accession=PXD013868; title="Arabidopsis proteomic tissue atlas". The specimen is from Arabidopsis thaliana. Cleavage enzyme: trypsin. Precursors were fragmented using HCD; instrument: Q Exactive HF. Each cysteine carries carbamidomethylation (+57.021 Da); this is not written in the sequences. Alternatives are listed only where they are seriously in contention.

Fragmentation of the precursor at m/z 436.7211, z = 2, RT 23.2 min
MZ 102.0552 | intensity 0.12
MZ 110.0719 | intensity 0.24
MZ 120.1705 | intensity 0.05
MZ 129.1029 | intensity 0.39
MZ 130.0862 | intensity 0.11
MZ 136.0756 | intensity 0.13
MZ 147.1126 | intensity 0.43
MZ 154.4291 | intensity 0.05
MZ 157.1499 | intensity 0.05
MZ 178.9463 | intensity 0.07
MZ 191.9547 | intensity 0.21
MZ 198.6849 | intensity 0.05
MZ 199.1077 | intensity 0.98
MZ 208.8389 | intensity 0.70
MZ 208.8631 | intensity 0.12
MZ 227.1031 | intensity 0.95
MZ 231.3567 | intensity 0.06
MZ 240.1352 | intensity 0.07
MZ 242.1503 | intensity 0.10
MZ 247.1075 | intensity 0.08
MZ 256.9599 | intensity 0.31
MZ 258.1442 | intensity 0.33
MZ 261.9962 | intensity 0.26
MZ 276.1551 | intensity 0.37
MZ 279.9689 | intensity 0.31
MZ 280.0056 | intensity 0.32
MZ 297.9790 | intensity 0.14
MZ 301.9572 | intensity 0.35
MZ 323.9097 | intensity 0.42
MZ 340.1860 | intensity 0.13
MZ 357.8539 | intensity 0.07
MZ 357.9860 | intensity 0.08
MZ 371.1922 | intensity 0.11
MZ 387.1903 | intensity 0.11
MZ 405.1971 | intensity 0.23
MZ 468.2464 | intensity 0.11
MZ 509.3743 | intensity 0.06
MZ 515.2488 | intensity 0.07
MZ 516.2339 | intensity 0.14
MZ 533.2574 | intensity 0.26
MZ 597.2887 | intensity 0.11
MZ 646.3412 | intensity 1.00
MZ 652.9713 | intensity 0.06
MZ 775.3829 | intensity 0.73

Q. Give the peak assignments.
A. 147.1126 y1 +K; 276.1551 y2 +E; 405.1971 y3 +E; 533.2574 y4 +Q; 646.3412 y5 +I; 775.3829 y6 +E; 227.1031 b2 +PE; 340.1860 b3 +I; 468.2464 b4 +Q; 597.2887 b5 +E; 129.1029 y1-H2O; 130.0862 y1-NH3; 258.1442 y2-H2O; 387.1903 y3-H2O; 515.2488 y4-H2O; 516.2339 y4-NH3; 199.1077 a2; 242.1503 int(IQ); 371.1922 int(EIQ); 102.0552 immonium E

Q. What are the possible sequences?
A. {"PEIQEEK": 0.99}

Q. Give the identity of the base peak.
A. Ion: y5. m/z: 646.3412. Corresponds to the last 5 residues (IQEEK), charge 1+.

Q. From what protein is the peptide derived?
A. Probable protein phosphatase 2C 59 (WIN2, Q8RXV3), residues 212 to 218; number of other genes with the same peptide: 8.